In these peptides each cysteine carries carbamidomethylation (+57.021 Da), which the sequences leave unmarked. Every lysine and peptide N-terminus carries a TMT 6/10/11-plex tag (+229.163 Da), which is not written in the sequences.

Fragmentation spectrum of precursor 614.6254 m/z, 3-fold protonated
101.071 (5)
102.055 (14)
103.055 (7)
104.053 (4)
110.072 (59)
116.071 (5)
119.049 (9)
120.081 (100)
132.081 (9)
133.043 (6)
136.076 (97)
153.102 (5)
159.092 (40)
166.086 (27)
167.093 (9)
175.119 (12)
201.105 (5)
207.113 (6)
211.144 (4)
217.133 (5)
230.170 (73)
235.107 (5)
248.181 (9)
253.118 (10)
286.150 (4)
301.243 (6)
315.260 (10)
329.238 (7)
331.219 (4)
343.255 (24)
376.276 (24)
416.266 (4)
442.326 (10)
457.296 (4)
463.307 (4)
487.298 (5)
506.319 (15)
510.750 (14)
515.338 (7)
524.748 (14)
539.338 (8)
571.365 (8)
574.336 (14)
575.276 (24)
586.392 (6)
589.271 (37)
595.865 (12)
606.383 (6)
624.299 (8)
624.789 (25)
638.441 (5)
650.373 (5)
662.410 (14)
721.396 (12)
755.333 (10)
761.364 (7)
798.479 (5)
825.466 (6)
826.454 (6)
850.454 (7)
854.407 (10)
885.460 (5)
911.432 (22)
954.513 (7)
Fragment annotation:
ion	m/z
y1 +F	166.086
y2 +S	253.118
b3 +FSC	624.299
b4 +M	755.333
b5 +V	854.407
b6 +G	911.432
b7^2+ +H	524.748
b8^2+ +E	589.271
b9^2+ +A	624.789
y2-H2O	235.107
Imm-E	102.055
Imm-M	104.053
Imm-H	110.072
Imm-F	120.081
Imm-C(cam)	133.043
intact tag	230.170
Plausible peptides:
- FSCMVGHEALPMSF	very high, 99%
Molecular formula: C79[13C]4H125N18[15N]O22S3 | Precursor mass error: +1.7 ppm | Intensity explained: 45% | Bond coverage: 9 of 13 | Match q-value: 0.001 | Specificity: one end was not made by the enzyme | Stretches of unproven order: F1-C3, L10-M12

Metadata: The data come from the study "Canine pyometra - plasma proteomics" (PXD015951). Organism of origin: Canis lupus familiaris. The sample: material: blood plasma. The enzyme used for digestion was trypsin. Instrument | Q Exactive Plus.